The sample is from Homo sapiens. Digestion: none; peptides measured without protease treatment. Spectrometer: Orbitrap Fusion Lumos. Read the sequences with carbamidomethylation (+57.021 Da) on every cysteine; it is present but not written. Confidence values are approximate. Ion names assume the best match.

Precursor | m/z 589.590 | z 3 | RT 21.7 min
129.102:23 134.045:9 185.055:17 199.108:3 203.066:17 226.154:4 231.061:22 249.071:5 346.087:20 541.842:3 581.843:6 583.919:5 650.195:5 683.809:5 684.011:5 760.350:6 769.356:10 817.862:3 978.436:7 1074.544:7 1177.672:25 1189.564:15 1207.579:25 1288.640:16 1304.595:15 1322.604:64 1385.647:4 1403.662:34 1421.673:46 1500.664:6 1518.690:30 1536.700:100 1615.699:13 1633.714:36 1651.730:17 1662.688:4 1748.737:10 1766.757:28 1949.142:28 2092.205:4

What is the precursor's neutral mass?
1765.748 Da, which is the difference m/z − 1.00728 multiplied by 3.

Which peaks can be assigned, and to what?
y1+ 134.05, a2+ 203.07, b2+ 231.06, y2+ 249.07, b3+ 346.09, precursor-NH3+++ 583.92, y8+ 978.44, y10-H2O+ 1189.56, y10+ 1207.58, y11-H2O+ 1304.60, y11+ 1322.60, y12-H2O+ 1403.66, y12+ 1421.67, b13+ 1518.69, y13+ 1536.70, b14-H2O+ 1615.70, b14+ 1633.71, y14+ 1651.73, precursor+ 1766.76

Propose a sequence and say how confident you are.
DDDVDTKKQKTDEDD
Estimated confidence: secure

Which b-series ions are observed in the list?
b2, b3, b13 and b14.

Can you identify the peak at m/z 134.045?
The ion y1+ gives the peak at m/z 134.045; it corresponds to the last residue (D), charge 1+.